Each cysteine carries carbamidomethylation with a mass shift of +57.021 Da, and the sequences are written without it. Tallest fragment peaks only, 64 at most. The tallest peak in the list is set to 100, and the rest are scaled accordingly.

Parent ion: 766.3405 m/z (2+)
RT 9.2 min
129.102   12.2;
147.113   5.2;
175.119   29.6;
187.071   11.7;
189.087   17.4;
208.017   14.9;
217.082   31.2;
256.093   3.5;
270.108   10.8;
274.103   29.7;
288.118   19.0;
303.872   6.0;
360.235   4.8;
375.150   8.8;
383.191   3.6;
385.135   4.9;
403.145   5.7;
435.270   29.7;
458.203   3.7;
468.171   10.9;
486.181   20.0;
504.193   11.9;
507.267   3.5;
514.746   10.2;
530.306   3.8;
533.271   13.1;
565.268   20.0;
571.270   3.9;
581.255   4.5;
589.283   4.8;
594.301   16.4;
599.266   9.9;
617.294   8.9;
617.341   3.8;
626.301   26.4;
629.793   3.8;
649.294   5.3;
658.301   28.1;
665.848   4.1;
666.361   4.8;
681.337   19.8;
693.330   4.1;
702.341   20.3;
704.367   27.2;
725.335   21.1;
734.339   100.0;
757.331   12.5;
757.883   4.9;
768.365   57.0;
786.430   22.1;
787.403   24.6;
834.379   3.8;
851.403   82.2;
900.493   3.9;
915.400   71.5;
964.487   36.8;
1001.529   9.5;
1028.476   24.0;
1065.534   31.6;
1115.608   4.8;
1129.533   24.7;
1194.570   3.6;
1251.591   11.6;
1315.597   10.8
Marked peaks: prec-CH4SO++ 734.339; y_8-CH4SO 851.403; y_8 915.400; y_7 768.365; y_9-CH4SO 964.487; y_10-CH4SO 1065.534; b_2 217.082; b_3 274.103; y_1 175.119; y_12++ 658.301; y_7-CH4SO 704.367; y_12-CH4SO++ 626.301; y_10 1129.533; y_9 1028.476; b_5-H2O 486.181; y_10++ 565.268; y_6 681.337; internal GET 288.118; a_2 189.087; y_5 594.301; y_10-CH4SO++ 533.271; prec-H2O++ 757.331; b_5 504.193; internal EG 187.071; y_12-CH4SO 1251.591; y_12 1315.597; internal GET-H2O 270.108; y_9++ 514.746; b_6-H2O 599.266; a_4 375.150; b_4 403.145; y_12-H2O++ 649.294; b_4-H2O 385.135; y_3 360.235; y_11++ 629.793; y_5-CH4SO 530.306; y_8++ 458.203; y_11-CH4SO 1194.570; b_3-H2O 256.093; y_4 507.267
ID: SEGETIM[Oxidation]SSSM[Oxidation]GKR, 99%
Mods: oxidation on M7 and oxidation on M11 | Molecular formula: C58H102N18O26S2 | Calculated mass: 1530.6654 Da | Mass error: +0.7 ppm | Cleavages seen: 11 of 13 | From protein: Coatomer subunit delta (ARCN1, P48444) | Location: 244-257 | Protein's organism: Homo sapiens | Measured neutral mass: 1530.666 Da

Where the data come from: Taxonomy: Homo sapiens. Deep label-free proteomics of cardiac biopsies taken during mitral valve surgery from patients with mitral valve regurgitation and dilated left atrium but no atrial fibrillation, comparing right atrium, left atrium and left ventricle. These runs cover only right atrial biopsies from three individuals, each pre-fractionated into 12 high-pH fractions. Sample conditions: material: right atrium biopsy; clinical group: mitral valve regurgitation; fraction: 1. The protein sample was treated with trypsin for digestion. Measured on Q Exactive (HCD).